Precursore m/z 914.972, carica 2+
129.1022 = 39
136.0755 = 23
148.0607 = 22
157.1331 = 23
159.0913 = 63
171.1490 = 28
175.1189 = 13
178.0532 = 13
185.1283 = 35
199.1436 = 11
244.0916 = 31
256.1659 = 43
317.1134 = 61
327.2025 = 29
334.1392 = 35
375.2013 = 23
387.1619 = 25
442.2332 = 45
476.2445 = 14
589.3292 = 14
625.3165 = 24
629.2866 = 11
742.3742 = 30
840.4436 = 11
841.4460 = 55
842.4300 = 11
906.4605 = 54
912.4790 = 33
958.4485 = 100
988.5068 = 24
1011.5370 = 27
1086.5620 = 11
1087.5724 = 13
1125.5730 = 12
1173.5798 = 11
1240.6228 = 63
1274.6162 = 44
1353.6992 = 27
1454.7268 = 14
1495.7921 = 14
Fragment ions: 1240.6228 b11+; 841.4460 b7+; 906.4605 precursor-NH3++; 129.1022 y1-H2O+; 912.4790 b8+; 742.3742 b6+; 1011.5370 b9+; 1353.6992 b12+; 387.1619 b3+; 988.5068 y9+; 375.2013 y3+; 589.3292 y5+; 476.2445 y4+; 1454.7268 b13+; 1087.5724 y10+; 1125.5730 b10+; 629.2866 b5+
Peptide: RDDLEIVAVNDLTNNK - very high
PTMs: none
Formula: C76H129N23O29
Bonds covered: 10 of 15
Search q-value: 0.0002
Protein: Glyceraldehyde-3-phosphate dehydrogenase A (gapA, Q0RH05)
Organism: Frankia alni
Measured neutral mass: 1827.929 Da
Residues whose order the peaks leave open: R1-D3, L4-E5, N14-K16

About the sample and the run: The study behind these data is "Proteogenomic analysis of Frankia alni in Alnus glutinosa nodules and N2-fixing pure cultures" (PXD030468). Species sampled: Frankia alni. The digesting enzyme was trypsin. Analysis was carried out on Q Exactive HF.